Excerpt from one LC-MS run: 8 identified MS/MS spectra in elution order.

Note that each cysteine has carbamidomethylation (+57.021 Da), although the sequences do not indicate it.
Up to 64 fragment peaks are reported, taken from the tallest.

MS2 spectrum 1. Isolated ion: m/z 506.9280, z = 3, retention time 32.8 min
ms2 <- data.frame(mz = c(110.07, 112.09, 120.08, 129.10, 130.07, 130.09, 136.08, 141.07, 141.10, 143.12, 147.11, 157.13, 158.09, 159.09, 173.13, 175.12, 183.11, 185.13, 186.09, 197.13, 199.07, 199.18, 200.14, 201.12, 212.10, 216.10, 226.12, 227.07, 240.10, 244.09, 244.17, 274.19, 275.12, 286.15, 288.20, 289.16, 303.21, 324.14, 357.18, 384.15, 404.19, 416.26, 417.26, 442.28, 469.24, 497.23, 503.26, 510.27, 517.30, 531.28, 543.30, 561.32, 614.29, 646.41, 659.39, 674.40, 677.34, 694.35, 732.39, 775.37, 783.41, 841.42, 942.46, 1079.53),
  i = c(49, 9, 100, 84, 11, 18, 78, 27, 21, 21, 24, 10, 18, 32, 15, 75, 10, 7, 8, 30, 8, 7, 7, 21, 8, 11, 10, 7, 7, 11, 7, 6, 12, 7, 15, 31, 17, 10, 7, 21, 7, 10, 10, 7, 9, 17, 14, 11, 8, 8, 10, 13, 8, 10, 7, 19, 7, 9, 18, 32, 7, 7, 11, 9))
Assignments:
ion	m/z
imm F	120.08
y1	175.12
b6	775.37
y2	289.16
y1-NH3	158.09
y4	503.26
imm R-NH3	112.09
y11-NH3++	694.35
y5-NH3	614.29
y7-H2O	841.42
y3	404.19
a2	200.14
DLQ internal	357.18
What it could be: {"NLREFDLQVDNR": "good, 90%"}
PTMs: none
Calculated mass: 1517.7587 Da
Explained intensity: 28%
Bonds covered: 5 of 11
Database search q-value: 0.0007
Order not shown by the fragments: N1-D6, L7-Q8

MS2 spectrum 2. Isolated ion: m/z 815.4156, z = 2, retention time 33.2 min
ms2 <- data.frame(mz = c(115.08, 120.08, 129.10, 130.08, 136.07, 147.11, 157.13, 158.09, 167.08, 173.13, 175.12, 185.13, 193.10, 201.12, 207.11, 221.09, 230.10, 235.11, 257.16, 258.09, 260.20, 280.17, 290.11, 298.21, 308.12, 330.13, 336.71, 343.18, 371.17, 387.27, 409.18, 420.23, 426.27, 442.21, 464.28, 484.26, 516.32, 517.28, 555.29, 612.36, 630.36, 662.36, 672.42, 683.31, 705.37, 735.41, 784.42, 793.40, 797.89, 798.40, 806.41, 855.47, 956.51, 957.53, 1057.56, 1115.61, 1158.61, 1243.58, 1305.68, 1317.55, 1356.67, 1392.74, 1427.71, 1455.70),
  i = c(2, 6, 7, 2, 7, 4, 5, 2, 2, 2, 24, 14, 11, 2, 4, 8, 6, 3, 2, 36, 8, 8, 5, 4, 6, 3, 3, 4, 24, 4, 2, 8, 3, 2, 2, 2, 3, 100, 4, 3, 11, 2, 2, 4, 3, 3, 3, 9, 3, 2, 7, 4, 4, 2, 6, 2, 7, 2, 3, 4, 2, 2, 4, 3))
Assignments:
ion	m/z
y1	175.12
a2	193.10
b2	221.09
imm Y	136.07
precursor-H2O++	806.41
y10-NH3	1158.61
b3	308.12
imm F	120.08
y9-NH3	1057.56
b3-H2O	290.11
a13	1427.71
y8-NH3	956.51
y3	387.27
y7-NH3	855.47
y12++	705.37
b13	1455.70
y6-NH3	784.42
y11-NH3	1305.68
y4	516.32
y1-NH3	158.09
y5	672.42
y2-NH3	257.16
b11	1243.58
What it could be: {"GYSFTTTAEREIVR": "good, 90%"}
PTMs: none
Calculated mass: 1628.8158 Da
Explained intensity: 28%
Bonds covered: 6 of 13
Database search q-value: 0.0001
Order not shown by the fragments: G1-Y2, F4-E9, I12-V13

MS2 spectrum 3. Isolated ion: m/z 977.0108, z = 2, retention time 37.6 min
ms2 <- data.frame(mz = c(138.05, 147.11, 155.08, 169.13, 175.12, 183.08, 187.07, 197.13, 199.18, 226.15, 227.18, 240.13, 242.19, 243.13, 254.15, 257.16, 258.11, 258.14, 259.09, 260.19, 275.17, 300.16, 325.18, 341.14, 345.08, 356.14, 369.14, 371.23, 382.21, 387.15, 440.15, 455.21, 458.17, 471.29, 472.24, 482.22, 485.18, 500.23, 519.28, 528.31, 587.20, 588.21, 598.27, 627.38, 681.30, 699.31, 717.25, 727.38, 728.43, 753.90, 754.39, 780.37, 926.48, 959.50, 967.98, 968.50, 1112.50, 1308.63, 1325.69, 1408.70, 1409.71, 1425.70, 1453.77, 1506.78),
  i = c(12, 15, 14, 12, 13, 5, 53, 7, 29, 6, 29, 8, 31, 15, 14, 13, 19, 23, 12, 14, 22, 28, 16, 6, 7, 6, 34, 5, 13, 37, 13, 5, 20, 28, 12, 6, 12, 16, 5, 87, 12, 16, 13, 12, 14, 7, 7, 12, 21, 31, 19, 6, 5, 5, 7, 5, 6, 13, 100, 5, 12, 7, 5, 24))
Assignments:
ion	m/z
y12	1325.69
y5	528.31
GE internal	187.07
b4	387.15
b4-H2O	369.14
LK internal	242.19
GEL internal	300.16
y4	471.29
y2-NH3	258.14
y2	275.17
y7	728.43
b3	258.11
PVQ internal	325.18
b5	500.23
y1	147.11
EL internal	243.13
VGP internal	254.15
GP internal	155.08
PEEEI internal	598.27
b12-H2O	1308.63
GPVQ internal	382.21
y2-H2O	257.16
y6	627.38
EE internal	259.09
y13++	727.38
PEEE internal	485.18
PV-CO internal	169.13
a5	472.24
b13	1425.70
PV internal	197.13
precursor-H2O++	967.98
PEEEIT internal	699.31
b5-H2O	482.22
b10	1112.50
PEE internal	356.14
KP internal	226.15
y13	1453.77
ELK internal	371.23
precursor-NH3++	968.50
b2-H2O	183.08
b13-NH3	1408.70
What it could be: {"EAGELKPEEEITVGPVQK": "firm, 99%"}
PTMs: none
Calculated mass: 1952.0102 Da
Explained intensity: 71%
Bonds covered: 11 of 17
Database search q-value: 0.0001
Order not shown by the fragments: E1-G3, P7-E10, P15-V16

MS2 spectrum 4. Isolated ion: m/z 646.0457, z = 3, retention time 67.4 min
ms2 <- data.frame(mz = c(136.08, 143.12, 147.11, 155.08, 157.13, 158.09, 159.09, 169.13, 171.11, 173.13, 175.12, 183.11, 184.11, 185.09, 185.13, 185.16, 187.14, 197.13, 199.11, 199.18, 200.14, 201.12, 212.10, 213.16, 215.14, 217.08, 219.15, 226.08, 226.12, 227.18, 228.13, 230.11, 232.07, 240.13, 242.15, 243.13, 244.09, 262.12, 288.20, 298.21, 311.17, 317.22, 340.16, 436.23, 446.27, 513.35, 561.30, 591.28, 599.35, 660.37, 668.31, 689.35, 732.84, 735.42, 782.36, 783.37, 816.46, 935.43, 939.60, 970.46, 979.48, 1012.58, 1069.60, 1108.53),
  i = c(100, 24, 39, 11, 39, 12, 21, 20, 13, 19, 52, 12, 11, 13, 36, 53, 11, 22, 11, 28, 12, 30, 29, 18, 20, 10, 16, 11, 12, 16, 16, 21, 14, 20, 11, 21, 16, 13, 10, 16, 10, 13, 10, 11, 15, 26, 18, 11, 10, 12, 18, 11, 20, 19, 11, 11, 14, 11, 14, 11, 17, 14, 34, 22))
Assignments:
ion	m/z
y1	175.12
a2	157.13
b2	185.13
y10	1069.60
b3	298.21
y7	816.46
y9	1012.58
y1-NH3	158.09
y11++	599.35
y2	288.20
What it could be: {"ALLLEAQKGPVSLQEAIR": "good, 90%"}
PTMs: none
Calculated mass: 1935.1153 Da
Explained intensity: 19%
Bonds covered: 8 of 17
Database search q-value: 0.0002
Order not shown by the fragments: A1-L2, L4-Q7, P10-V11, S12-A16
Probable co-eluting peptide: AGTQIENIEEDFRDGLK (3+, m/z 645.65): y1 147.11, b3 230.11, y3 317.22, y6 735.42, y8 979.48, y9 1108.53

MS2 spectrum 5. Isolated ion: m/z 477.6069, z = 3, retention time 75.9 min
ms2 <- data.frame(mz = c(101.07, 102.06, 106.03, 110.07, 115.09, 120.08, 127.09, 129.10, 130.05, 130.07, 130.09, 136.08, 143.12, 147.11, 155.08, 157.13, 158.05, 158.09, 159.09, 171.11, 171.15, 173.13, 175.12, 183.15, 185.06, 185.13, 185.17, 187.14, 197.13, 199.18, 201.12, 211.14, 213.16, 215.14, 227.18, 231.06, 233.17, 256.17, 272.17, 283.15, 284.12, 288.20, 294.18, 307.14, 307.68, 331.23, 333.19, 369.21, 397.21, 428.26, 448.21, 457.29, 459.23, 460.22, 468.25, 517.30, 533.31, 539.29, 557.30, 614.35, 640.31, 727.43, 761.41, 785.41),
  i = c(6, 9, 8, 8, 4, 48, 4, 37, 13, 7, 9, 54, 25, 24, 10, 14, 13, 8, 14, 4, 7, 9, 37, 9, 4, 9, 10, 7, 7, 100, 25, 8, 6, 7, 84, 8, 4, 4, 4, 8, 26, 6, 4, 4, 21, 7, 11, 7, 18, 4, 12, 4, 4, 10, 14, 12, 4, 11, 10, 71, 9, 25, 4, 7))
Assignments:
ion	m/z
y1-H2O	129.10
y1	147.11
imm W	159.09
y2	333.19
b5-H2O	539.29
b5	557.30
y1-NH3	130.09
a1	102.06
b7	785.41
y4	533.31
y6	761.41
What it could be: {"ERGITIDISLWK": "good, 90%"}
PTMs: none
Calculated mass: 1429.7929 Da
Explained intensity: 14%
Bonds covered: 6 of 11
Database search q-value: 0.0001
Order not shown by the fragments: E1-T5, S9-L10

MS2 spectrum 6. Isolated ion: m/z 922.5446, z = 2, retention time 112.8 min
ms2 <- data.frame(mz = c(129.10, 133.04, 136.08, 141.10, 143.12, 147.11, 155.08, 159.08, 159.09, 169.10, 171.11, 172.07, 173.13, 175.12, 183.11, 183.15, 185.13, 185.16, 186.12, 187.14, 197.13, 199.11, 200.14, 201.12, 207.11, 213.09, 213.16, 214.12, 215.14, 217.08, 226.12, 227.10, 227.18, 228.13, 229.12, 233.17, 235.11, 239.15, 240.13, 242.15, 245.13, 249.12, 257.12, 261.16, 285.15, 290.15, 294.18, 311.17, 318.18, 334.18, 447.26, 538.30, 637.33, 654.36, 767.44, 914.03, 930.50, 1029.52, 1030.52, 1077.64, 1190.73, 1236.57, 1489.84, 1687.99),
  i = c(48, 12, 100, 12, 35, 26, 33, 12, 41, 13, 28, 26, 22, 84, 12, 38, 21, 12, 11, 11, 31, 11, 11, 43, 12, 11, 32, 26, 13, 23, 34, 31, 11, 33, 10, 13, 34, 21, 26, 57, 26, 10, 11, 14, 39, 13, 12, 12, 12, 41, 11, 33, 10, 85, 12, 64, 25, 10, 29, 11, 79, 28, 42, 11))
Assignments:
ion	m/z
imm Y	136.08
b6	654.36
y1	175.12
y10	1190.73
precursor-NH3++	914.03
y13	1489.84
b8	930.50
b2-NH3	239.15
LGF internal	318.18
b7	767.44
y15	1687.99
y9	1077.64
b6-NH3	637.33
What it could be: {"RVVPSDLYPLVLGFLR": "good, 90%"}
PTMs: none
Calculated mass: 1843.0720 Da
Explained intensity: 32%
Bonds covered: 6 of 15
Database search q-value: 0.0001
Order not shown by the fragments: P4-D6, P9-L15

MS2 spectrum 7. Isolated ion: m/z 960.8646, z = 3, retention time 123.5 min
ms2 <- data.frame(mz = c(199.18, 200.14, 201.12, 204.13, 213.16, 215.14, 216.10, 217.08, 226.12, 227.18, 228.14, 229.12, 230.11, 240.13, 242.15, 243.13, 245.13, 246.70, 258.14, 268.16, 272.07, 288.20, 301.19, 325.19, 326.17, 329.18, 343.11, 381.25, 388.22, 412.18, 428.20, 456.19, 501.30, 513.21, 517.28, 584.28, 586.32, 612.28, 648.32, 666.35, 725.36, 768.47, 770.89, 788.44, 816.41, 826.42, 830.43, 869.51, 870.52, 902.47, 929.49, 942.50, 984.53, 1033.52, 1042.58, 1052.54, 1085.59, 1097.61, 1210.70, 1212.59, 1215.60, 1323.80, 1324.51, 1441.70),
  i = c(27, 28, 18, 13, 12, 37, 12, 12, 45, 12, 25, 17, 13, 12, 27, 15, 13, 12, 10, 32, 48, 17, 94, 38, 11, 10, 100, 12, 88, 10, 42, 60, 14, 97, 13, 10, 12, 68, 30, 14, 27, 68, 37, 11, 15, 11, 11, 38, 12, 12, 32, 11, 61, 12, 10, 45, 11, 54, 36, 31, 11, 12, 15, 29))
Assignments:
ion	m/z
b3-NH3	343.11
b5-NH3	513.21
y3	301.19
y4	388.22
b6-NH3	612.28
y8	768.47
y10	984.53
b4-NH3	456.19
y11	1097.61
b2-NH3	272.07
y9	869.51
b14-NH3++	770.89
IT internal	215.14
y12	1210.70
PGI internal	268.16
b11-NH3	1212.59
b13-NH3	1441.70
QV-CO internal	200.14
b7-NH3	725.36
y5-H2O++	242.15
IL-CO internal	199.18
QV internal	228.14
IS internal	201.12
LD internal	229.12
y5	501.30
y2	204.13
TQ internal	230.11
PGII internal	381.25
VI internal	213.16
EK-H2O internal	240.13
DT internal	217.08
IL internal	227.18
y13	1323.80
b8-NH3	826.42
EK internal	258.14
TQV internal	329.18
What it could be: {"CQALGVITEKETQVILLDTPGIISPGK": "good, 85%", "QCALGVITEKETQVILLDTPGIISPGK": "speculative, 5%"}
The order of two neighbouring residues is in doubt.
PTMs: only the fixed ones
Calculated mass: 2879.5678 Da
Explained intensity: 72%
Bonds covered: 10 of 26
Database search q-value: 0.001
Order not shown by the fragments: C1-V14, P20-I22, G26-K27

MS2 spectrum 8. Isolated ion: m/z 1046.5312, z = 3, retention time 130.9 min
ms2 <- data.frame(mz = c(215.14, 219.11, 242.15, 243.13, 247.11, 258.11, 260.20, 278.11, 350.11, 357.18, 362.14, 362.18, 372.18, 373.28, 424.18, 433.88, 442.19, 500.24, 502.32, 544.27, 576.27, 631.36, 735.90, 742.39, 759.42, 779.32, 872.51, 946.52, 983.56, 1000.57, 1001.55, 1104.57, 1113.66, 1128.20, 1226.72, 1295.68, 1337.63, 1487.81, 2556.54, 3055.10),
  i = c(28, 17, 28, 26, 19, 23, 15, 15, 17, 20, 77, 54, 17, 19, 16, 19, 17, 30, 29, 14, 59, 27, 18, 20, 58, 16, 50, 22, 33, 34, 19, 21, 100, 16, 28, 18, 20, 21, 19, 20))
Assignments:
ion	m/z
y9	1113.66
M[Oxidation]VD internal	362.14
b5	576.27
y6	759.42
b3	362.18
y7	872.51
y8	1000.57
y8-NH3	983.56
LQEE internal	500.24
y4	502.32
b2	215.14
LQ internal	242.15
y10	1226.72
y5	631.36
EL internal	243.13
QE internal	258.11
y6-NH3	742.39
QEV internal	357.18
y3	373.28
M[Oxidation]V internal	247.11
M[Oxidation]V-CO internal	219.11
PSQE internal	442.19
EEL internal	372.18
y2	260.20
NY internal	278.11
What it could be: {"TLM[Oxidation]VDPSQEVQENYNFLLQLQEELLK": "good, 90%"}
PTMs: oxidation on M3
Calculated mass: 3136.5638 Da
Explained intensity: 75%
Bonds covered: 12 of 25
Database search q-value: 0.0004
Order not shown by the fragments: T1-L2, V4-D5, P6-F16, L25-K26

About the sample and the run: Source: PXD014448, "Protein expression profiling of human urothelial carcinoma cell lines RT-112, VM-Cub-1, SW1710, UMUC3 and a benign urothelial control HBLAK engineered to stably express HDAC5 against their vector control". Organism of origin: Homo sapiens. Sample conditions: strain: VM-CUB-1; material: cultured cells; genotype: empty vector control; health: urothelial carcinoma; medium: DMEM GlutaMAX with 10% fetal calf serum. Enzymatic digestion was performed using trypsin. Acquired on Q Exactive with HCD.